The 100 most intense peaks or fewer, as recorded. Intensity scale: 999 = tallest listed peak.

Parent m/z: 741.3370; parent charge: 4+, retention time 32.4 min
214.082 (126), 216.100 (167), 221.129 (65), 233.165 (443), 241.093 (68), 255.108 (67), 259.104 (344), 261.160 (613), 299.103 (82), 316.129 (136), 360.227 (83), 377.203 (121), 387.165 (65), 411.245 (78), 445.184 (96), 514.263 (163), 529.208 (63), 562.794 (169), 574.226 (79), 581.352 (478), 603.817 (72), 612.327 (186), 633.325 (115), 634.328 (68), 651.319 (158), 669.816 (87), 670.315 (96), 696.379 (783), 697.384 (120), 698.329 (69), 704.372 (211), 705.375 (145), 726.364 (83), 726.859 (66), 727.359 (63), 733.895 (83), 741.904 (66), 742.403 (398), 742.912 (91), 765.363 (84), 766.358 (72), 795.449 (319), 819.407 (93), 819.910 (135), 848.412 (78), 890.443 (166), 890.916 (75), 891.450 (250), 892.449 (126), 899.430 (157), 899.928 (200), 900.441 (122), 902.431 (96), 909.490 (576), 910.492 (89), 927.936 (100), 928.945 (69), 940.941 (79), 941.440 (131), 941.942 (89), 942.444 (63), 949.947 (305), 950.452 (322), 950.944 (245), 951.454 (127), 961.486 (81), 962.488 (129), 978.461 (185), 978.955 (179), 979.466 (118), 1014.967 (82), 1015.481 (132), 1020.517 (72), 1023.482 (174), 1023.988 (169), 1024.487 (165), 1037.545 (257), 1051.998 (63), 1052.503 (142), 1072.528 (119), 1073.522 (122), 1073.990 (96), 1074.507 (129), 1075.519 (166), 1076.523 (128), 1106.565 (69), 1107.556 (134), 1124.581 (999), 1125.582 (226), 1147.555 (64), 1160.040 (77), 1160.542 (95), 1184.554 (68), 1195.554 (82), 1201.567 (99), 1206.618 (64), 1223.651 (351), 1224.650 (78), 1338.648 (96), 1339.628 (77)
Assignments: 259.104: b2, 950.452: y16(2+) iso1, 949.947: y16(2+), 899.928: y15(2+) iso1, 1023.482: y17(2+), 1023.988: y17(2+) iso1, 1024.487: y17(2+) iso2, 514.263: y4, 651.319: y5, 899.430: y15(2+), 819.910: y14(2+) iso1, 941.440: y16-NH3(2+), 1073.522: y9 iso1, 377.203: y3, 1072.528: y9, 1201.567: y10, 1338.648: y11, 1073.990: y18(2+), 670.315: y11(2+) iso1, 445.184: b3, 902.431: y7, 819.407: y14(2+), 941.942: y16-NH3(2+) iso1, 669.816: y11(2+), 765.363: y6, 726.364: y12(2+), 1014.967: y17-NH3(2+), 940.941: y16-H2O(2+), 574.226: b4, 890.916: y15-NH3(2+), 241.093: b2-H2O, 1184.554: y10-NH3, 726.859: y12(2+) iso1, 387.165: internal-WEA, 942.444: y16-NH3(2+) iso2, 727.359: y12(2+) iso2
Likeliest peptide: (cam)-SNWEAGNTFTC(cam)SVLHEGLHNHHTEK - 65%; alternatively anything else - 35%
Observed mass: 2961.319 Da

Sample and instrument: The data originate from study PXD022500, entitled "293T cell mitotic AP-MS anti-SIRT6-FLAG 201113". Taxonomy: Homo sapiens. The sample: strain: HEK293T; material: cells; treatment: paclitaxel (mitotic arrest); time: mitosis; medium: DMEM with 10% fetal bovine serum; extract: anti-FLAG immunoprecipitation, in-gel digest. Proteins were subjected to digestion with trypsin. Acquisition: HCD on Q Exactive HF.